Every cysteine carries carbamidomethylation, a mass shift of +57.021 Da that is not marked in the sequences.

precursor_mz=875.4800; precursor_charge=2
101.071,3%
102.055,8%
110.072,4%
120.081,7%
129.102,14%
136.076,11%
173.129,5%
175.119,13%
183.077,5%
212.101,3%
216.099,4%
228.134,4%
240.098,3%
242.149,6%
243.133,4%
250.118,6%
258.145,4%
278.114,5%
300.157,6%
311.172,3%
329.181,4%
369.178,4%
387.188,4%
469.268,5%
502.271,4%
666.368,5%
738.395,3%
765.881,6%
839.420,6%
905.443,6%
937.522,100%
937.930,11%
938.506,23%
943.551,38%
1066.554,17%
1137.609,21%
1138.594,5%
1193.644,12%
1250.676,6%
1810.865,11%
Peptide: TVGELLAEPPQIAQQR
P(correct): 99%
Other possibilities: none
Elemental formula: C76H128N22O25
Calculated monoisotopic mass: 1748.9421 Da
Mass error: +1.9 ppm
Share of listed intensity explained: 52%
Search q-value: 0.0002
Residues whose order the peaks leave open: T1-G3, P9-I12, A13-Q15
Peak annotations: 101.07 is imm(Q), 102.06 is imm(E), 173.13 is a2+, 175.12 is y1+, 242.15 is internal QI, 243.13 is internal EL, 258.15 is b3+, 300.16 is internal GEL, 369.18 is b4-H2O+, 387.19 is b4+, 469.27 is y8++, 502.27 is y4+, 738.40 is y13-NH3++, 937.52 is y8+, 1066.55 is y9+, 1137.61 is y10+, 1250.68 is y11+

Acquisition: Source organism: Trypanosoma brucei. Sample conditions: material: cells; time: bloodstream form. The proteins had been digested by trypsin. Instrument: Q Exactive. Peaks come from MaxQuant's processed lists, in which most multiply charged fragments are given as 1+.